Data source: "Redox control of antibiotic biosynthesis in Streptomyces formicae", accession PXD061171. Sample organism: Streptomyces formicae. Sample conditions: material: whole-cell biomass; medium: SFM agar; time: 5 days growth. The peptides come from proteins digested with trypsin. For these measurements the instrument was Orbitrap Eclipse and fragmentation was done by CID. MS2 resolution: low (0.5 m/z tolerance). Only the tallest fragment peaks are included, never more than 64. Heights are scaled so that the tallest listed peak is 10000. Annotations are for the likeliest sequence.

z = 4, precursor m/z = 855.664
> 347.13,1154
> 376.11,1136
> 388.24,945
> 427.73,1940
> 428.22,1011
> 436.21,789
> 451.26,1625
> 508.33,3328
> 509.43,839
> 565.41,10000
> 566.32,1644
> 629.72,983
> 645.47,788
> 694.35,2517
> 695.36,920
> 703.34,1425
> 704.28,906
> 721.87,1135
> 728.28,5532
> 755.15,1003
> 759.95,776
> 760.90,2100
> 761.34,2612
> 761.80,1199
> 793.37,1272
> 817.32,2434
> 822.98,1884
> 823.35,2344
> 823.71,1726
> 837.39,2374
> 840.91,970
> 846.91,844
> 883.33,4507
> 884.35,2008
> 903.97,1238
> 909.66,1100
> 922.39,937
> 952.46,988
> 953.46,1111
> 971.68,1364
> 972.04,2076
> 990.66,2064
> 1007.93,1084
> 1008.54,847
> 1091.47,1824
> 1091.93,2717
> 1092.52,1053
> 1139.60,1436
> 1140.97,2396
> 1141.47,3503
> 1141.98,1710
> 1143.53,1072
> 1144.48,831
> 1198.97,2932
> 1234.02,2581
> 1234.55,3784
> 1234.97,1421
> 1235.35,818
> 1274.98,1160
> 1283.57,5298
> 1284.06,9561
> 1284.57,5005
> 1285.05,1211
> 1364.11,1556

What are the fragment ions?
427.73 -> y5(2+), 436.21 -> b1, 451.26 -> y1, 508.33 -> y2, 509.43 -> y2 iso1, 565.41 -> y3, 566.32 -> y3 iso1, 694.35 -> y4, 695.36 -> y4 iso1, 759.95 -> y16(3+), 837.39 -> y5-NH3, 846.91 -> b12(2+), 883.33 -> b5, 884.35 -> b5 iso1, 922.39 -> y12(2+), 953.46 -> y6, 972.04 -> y21(3+), 1007.93 -> y14(2+), 1091.93 -> b14(2+), 1139.60 -> y8, 1141.47 -> b15(2+), 1143.53 -> b7, 1144.48 -> b7 iso1, 1198.97 -> b16(2+), 1234.55 -> b17(2+), 1284.06 -> b18(2+), 1364.11 -> b19(2+)

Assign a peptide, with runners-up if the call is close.
(+304.21)-MAC(+57.02)TDPYDFDGDGK(+304.21)VDAVC(+57.02)EGGK(+304.21) (almost certain)

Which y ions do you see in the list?
y1, y2, y3, y4, y5, y6, y8, y12, y14, y16 and y21.

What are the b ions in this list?
b1, b5, b7, b12, b14, b15, b16, b17, b18 and b19.

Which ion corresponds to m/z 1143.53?
The peak at m/z 1143.53 comes from b7, that is, the first 7 residues (MACTDPY), charge 1+.

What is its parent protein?
Secreted subtilisin-like protease (KY5_1732, A0A291Q4P7), residues 479 to 501.